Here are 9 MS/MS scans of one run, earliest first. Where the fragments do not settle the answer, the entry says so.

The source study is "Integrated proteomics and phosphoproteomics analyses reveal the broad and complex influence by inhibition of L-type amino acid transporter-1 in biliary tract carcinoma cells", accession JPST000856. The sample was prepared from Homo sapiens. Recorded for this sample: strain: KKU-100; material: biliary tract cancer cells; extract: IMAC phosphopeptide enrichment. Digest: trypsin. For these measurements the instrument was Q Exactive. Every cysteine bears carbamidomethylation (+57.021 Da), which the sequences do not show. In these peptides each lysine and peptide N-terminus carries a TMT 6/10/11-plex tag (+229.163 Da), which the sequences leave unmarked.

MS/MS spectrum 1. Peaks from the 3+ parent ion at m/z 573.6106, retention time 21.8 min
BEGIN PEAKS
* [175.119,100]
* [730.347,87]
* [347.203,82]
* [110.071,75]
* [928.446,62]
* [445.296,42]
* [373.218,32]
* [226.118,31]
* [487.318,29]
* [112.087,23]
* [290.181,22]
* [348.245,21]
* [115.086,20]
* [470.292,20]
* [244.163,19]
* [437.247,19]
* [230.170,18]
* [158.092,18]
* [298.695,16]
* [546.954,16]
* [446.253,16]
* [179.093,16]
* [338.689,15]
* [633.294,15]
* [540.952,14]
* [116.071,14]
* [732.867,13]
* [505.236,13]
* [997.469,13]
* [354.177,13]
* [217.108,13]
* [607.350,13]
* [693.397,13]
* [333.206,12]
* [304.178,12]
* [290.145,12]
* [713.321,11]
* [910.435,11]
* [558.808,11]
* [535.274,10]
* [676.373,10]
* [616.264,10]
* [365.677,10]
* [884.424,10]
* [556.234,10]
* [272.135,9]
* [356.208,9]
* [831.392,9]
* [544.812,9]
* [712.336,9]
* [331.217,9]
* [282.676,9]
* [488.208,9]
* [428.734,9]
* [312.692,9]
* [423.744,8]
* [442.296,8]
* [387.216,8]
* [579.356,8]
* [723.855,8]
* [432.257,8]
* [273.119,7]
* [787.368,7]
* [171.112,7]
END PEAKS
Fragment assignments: none made
First choice: no confident match

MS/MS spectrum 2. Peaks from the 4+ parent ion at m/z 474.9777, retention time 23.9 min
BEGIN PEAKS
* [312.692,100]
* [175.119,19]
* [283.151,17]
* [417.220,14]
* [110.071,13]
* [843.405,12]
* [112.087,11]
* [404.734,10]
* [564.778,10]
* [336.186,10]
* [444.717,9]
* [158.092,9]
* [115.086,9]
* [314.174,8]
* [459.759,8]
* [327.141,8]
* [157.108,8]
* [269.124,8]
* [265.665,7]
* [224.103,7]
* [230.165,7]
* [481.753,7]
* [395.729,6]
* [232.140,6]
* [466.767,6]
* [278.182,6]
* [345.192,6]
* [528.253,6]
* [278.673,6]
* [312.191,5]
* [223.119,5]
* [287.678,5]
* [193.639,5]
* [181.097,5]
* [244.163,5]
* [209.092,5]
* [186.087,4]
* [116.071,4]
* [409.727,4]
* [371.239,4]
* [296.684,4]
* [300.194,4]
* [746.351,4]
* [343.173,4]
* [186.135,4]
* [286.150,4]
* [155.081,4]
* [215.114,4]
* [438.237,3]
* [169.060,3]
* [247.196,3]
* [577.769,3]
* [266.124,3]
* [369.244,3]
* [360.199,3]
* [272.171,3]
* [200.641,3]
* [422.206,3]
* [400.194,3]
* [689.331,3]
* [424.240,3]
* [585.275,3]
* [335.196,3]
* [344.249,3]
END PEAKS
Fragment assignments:
| m/z | ion |
|---|---|
| 175.119 | y(1) |
| 232.140 | y(2) |
| 360.199 | y(3) |
| 417.220 | y(4) |
| 689.331 | y(7) |
| 746.351 | y(8) |
| 843.405 | y(9) |
| 422.206 | y(9)^2+ |
| 564.778 | y(11)^2+ |
| 193.639 | b(1)^2+ |
| 244.163 | b(2)^2+ |
| 157.108 | y(1)-H2O |
| 158.092 | y(1)-NH3 |
| 215.114 | y(2)-NH3 |
| 343.173 | y(3)-NH3 |
| 400.194 | y(4)-NH3 |
| 528.253 | y(5)-NH3 |
| 585.275 | y(6)-NH3 |
| 278.673 | b(3)-H3PO4^2+ |
| 336.186 | b(4)-H3PO4^2+ |
| 112.087 | imm(R-NH3) |
First choice: RTS(+79.97)N(+0.98)ERPGSGQGQGR 90%

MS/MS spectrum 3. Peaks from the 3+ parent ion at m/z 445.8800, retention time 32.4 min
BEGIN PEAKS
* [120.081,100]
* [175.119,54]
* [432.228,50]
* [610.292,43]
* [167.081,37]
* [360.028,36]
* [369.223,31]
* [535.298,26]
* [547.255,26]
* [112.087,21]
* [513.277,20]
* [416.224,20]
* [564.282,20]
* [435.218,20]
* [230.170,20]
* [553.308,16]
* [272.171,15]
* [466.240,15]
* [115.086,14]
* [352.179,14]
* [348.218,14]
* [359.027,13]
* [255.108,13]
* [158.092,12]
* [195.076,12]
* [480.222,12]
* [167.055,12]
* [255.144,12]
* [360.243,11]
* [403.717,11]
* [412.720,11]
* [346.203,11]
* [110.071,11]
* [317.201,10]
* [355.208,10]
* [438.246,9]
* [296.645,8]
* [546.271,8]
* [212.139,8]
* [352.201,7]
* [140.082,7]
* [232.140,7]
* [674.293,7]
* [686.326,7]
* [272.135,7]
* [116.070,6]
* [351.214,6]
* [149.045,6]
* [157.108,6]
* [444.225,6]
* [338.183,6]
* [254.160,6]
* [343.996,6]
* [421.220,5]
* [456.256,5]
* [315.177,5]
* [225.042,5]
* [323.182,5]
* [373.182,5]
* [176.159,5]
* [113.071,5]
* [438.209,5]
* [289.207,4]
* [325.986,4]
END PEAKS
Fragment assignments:
| m/z | ion |
|---|---|
| 175.119 | y(1) |
| 272.171 | y(2) |
| 369.223 | y(3) |
| 317.201 | b(1) |
| 432.228 | b(2) |
| 547.255 | b(3) |
| 352.179 | b(4)^2+ |
| 157.108 | y(1)-H2O |
| 158.092 | y(1)-NH3 |
| 254.160 | y(2)-H2O |
| 255.144 | y(2)-NH3 |
| 351.214 | y(3)-H2O |
| 352.201 | y(3)-NH3 |
| 438.246 | y(4)-H3PO4 |
| 535.298 | y(5)-H3PO4 |
| 346.203 | y(6)-H3PO4^2+ |
| 403.717 | y(7)-H3PO4^2+ |
| 686.326 | b(4)-NH3 |
| 435.218 | b(6)-H3PO4^2+ |
| 289.207 | a(1) |
| 112.087 | imm(R-NH3) |
| 230.170 | tag ion |
First choice: SDDRPS(+79.97)PPR 99%

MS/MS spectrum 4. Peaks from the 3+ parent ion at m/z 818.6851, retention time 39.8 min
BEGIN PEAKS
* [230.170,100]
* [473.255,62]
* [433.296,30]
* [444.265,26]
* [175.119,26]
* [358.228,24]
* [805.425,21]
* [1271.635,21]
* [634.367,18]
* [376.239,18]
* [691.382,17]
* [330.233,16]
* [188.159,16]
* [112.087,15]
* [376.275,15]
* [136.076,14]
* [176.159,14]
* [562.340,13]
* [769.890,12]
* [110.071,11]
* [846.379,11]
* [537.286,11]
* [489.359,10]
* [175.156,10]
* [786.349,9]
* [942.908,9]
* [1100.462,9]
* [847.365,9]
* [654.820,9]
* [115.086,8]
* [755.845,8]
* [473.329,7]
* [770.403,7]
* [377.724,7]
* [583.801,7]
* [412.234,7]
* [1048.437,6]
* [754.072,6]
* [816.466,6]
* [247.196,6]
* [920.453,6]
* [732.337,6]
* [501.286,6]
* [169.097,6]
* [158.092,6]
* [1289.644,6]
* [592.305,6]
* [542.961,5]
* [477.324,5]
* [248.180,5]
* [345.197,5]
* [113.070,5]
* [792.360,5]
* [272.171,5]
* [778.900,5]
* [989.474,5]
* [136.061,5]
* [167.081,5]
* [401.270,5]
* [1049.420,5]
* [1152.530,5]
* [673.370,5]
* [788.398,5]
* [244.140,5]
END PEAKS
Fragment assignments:
| m/z | ion |
|---|---|
| 376.275 | y(1) |
| 433.296 | y(2) |
| 562.340 | y(3) |
| 691.382 | y(4) |
| 805.425 | y(5) |
| 920.453 | y(6) |
| 358.228 | b(1) |
| 473.255 | b(2) |
| 673.370 | y(4)-H2O |
| 788.398 | y(5)-NH3 |
| 989.474 | y(7)-H2O |
| 1152.530 | y(8)-H2O |
| 654.820 | y(9)-H2O^2+ |
| 755.845 | y(11)-H2O^2+ |
| 330.233 | a(1) |
| 112.087 | imm(R-NH3) |
| 136.076 | imm(Y) |
| 230.170 | tag ion |
First choice: QN(+0.98)GS(+79.97)NDSDRYSDNEEGK 90%

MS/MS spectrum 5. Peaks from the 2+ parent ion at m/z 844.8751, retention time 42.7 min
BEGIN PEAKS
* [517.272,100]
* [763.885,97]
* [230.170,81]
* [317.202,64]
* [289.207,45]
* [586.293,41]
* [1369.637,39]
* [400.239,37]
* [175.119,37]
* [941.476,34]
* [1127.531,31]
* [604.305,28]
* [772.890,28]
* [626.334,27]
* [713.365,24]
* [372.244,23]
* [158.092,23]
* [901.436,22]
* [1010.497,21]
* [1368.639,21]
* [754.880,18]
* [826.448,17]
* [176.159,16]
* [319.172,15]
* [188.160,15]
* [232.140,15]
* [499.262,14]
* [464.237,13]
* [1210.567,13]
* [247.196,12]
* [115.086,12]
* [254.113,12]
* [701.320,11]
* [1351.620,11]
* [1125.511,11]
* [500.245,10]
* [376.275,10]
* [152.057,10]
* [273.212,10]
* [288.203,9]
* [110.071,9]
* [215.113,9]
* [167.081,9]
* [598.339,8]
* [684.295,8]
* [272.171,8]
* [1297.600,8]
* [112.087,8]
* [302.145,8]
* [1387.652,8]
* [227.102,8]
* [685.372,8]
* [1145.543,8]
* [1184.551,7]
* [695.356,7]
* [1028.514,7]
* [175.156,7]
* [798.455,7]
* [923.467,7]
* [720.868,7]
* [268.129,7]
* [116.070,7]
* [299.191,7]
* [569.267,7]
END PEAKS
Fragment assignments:
| m/z | ion |
|---|---|
| 175.119 | y(1) |
| 232.140 | y(2) |
| 319.172 | y(3) |
| 517.272 | y(5) |
| 317.202 | b(1) |
| 464.237 | b(2) |
| 158.092 | y(1)-NH3 |
| 215.113 | y(2)-NH3 |
| 302.145 | y(3)-NH3 |
| 499.262 | y(5)-H2O |
| 500.245 | y(5)-NH3 |
| 586.293 | y(6)-H3PO4 |
| 701.320 | y(7)-H3PO4 |
| 901.436 | y(9)-H3PO4 |
| 1127.531 | y(11)-H3PO4 |
| 400.239 | b(2)-CH4SO |
| 626.334 | b(4)-CH4SO |
| 713.365 | b(5)-CH4SO |
| 826.448 | b(6)-CH4SO |
| 941.476 | b(7)-CH4SO |
| 289.207 | a(1) |
| 112.087 | imm(R-NH3) |
| 230.170 | tag ion |
First choice: SM(+15.99)PESLDS(+79.97)PTSGR 80% or SM(+15.99)PES(+79.97)LDSPTSGR 20%
Same sequence; the site is what is uncertain.

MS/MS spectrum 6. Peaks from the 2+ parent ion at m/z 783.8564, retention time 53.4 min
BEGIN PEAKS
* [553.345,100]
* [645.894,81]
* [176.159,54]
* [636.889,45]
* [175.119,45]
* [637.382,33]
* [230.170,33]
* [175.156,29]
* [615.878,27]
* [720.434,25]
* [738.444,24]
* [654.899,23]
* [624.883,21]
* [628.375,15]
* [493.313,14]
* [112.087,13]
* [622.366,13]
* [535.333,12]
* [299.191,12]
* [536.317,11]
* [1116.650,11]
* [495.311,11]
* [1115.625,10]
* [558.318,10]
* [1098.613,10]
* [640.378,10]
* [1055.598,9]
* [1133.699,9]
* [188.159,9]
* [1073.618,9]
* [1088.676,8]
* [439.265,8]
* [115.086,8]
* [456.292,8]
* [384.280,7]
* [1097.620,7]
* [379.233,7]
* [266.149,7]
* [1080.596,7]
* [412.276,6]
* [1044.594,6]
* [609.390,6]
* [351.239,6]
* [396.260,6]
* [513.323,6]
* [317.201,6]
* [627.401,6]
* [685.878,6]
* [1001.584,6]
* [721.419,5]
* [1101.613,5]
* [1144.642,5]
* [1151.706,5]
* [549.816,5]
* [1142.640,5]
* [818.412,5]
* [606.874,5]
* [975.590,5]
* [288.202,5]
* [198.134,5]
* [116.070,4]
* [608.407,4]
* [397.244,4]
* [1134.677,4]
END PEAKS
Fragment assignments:
| m/z | ion |
|---|---|
| 175.119 | y(1) |
| 288.202 | y(2) |
| 456.292 | y(4) |
| 553.345 | y(5) |
| 439.265 | y(4)-NH3 |
| 536.317 | y(5)-NH3 |
| 622.366 | y(6)-H3PO4 |
| 412.276 | b(2)-H3PO4 |
| 266.149 | int. PPA |
| 379.233 | int. PPAI |
| 112.087 | imm(R-NH3) |
| 230.170 | tag ion |
First choice: S(+79.97)LT(+79.97)RS(+79.97)PPAIR 70% or something unlisted 30%

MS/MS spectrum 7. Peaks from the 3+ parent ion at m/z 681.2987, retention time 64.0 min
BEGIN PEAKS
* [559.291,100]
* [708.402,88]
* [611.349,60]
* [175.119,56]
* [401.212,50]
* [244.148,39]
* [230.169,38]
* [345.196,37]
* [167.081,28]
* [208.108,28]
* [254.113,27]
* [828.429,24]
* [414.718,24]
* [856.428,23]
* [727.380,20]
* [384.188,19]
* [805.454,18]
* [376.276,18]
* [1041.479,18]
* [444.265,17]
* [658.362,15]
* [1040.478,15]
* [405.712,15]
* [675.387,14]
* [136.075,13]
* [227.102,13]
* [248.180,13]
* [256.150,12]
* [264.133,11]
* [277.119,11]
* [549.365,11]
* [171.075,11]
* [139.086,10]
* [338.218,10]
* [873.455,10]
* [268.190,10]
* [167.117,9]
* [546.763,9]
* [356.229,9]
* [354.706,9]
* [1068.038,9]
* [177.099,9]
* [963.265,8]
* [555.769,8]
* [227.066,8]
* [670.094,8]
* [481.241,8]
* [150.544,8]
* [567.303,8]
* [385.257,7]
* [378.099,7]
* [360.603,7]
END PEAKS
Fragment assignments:
| m/z | ion |
|---|---|
| 175.119 | y(1) |
| 401.212 | y(3) |
| 611.349 | y(5) |
| 708.402 | y(6) |
| 354.706 | y(6)^2+ |
| 805.454 | y(7) |
| 345.196 | b(1) |
| 444.265 | b(2) |
| 559.291 | b(3) |
| 658.362 | b(4) |
| 384.188 | y(3)-NH3 |
| 727.380 | b(5)-H3PO4 |
| 856.428 | b(6)-H3PO4 |
| 227.102 | int. PE |
| 230.169 | tag ion |
First choice: DVDVS(+79.97)EDS(+79.97)PPPLPER at M+1 99%

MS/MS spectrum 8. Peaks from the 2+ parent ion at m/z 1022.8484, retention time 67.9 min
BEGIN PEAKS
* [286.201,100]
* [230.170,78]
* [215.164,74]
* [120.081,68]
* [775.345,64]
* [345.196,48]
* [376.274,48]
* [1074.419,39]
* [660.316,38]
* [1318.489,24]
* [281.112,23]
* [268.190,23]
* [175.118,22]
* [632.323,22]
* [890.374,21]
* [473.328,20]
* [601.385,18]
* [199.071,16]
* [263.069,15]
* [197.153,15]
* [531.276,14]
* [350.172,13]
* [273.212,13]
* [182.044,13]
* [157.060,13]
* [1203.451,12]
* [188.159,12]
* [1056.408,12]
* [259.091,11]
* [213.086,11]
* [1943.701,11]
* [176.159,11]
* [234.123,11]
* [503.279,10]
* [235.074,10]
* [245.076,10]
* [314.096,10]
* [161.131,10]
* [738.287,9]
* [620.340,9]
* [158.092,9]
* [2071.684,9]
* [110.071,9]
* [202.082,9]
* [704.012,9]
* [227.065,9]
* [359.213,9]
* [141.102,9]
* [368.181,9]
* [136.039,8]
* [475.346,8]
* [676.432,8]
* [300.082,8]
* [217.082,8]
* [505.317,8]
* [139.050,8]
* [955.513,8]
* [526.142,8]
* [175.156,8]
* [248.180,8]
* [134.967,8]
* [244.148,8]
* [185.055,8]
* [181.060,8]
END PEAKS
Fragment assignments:
| m/z | ion |
|---|---|
| 281.112 | y(2) |
| 345.196 | b(1) |
| 531.276 | b(2) |
| 660.316 | b(3) |
| 775.345 | b(4) |
| 890.374 | b(5) |
| 1074.419 | b(7)-H3PO4 |
| 1203.451 | b(8)-H3PO4 |
| 1318.489 | b(9)-H3PO4 |
| 503.279 | a(2) |
| 632.323 | a(3) |
| 120.081 | imm(F) |
| 230.170 | tag ion |
First choice: DWEDDS(+79.97)DEDM(+15.99)SNFD 99%

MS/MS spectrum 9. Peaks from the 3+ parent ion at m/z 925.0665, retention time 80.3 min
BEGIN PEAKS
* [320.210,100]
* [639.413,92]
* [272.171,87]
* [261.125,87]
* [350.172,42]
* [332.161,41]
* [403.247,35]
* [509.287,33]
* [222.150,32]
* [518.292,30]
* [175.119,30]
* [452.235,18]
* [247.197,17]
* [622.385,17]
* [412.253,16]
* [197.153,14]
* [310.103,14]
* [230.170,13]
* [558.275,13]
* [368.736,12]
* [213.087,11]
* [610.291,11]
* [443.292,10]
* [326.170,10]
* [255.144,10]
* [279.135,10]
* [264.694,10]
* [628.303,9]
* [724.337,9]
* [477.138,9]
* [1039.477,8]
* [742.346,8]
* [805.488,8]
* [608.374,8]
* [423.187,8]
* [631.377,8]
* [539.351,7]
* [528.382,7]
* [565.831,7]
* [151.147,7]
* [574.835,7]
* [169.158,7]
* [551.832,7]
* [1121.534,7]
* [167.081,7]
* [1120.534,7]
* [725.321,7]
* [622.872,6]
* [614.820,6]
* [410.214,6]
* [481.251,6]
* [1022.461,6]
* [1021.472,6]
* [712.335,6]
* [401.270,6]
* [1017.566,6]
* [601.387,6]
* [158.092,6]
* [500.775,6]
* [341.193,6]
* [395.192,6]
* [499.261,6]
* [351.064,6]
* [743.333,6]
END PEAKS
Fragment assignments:
| m/z | ion |
|---|---|
| 175.119 | y(1) |
| 272.171 | y(2) |
| 443.292 | b(2) |
| 222.150 | b(2)^2+ |
| 158.092 | y(1)-NH3 |
| 255.144 | y(2)-NH3 |
| 341.193 | y(3)-H3PO4 |
| 499.261 | y(5)-H3PO4 |
| 628.303 | y(6)-H3PO4 |
| 742.346 | y(7)-H3PO4 |
| 539.351 | b(3)-NH3 |
| 639.413 | b(4)-H3PO4 |
| 320.210 | b(4)-H3PO4^2+ |
| 368.736 | b(5)-H3PO4^2+ |
| 452.235 | b(6)-H3PO4^2+ |
| 558.275 | b(8)-H3PO4^2+ |
| 614.820 | b(9)-H3PO4^2+ |
| 528.382 | a(3) |
| 213.087 | int. PD |
| 326.170 | int. PDI |
| 477.138 | int. PS(+79.97)PD |
| 230.170 | tag ion |
First choice: GRLT(+79.97)PS(+79.97)PDIIVLS(+79.97)DNEASS(+79.97)PR 95%